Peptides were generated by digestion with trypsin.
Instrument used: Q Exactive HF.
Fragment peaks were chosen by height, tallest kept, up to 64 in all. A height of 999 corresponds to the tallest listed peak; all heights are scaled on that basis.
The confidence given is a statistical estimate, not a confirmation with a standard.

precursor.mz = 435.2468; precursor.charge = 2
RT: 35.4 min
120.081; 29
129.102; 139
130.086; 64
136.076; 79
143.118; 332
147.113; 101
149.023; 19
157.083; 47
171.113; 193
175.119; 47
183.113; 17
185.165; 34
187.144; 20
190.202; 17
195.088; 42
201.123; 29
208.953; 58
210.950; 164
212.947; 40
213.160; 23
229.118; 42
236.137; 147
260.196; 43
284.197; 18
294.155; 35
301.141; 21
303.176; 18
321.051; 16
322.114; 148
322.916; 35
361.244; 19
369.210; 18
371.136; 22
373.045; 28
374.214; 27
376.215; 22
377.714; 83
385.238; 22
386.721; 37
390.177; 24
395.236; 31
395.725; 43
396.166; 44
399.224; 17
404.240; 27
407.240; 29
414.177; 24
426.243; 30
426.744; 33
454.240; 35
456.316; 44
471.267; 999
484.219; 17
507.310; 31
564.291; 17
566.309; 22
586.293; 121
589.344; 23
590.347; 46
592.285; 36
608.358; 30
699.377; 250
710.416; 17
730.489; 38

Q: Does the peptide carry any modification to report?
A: Nope.

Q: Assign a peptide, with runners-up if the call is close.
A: AVLDPAQR
Match confidence: firm, 99%
Next best: nothing close

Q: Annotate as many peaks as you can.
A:
a2+: 143.118
b2+: 171.113
y1+: 175.119
internal VL-CO: 185.165
internal LD-CO: 201.123
internal VL: 213.160
internal LD: 229.118
y4++: 236.137
b3+: 284.197
y2+: 303.176
y3+: 374.214
b4+: 399.224
prec-H2O++: 426.243
y4-NH3+: 454.240
y4+: 471.267
y5+: 586.293
y6+: 699.377

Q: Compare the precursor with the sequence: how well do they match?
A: +2.7 ppm, based on a calculated m/z of 435.2456.

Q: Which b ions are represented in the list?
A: b2, b3 and b4.

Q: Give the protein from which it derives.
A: Endolytic murein transglycosylase (mltG, A0AAP4AMN5, Lactiplantibacillus plantarum), residues 353 to 360 (other genes whose proteins hold it: 1).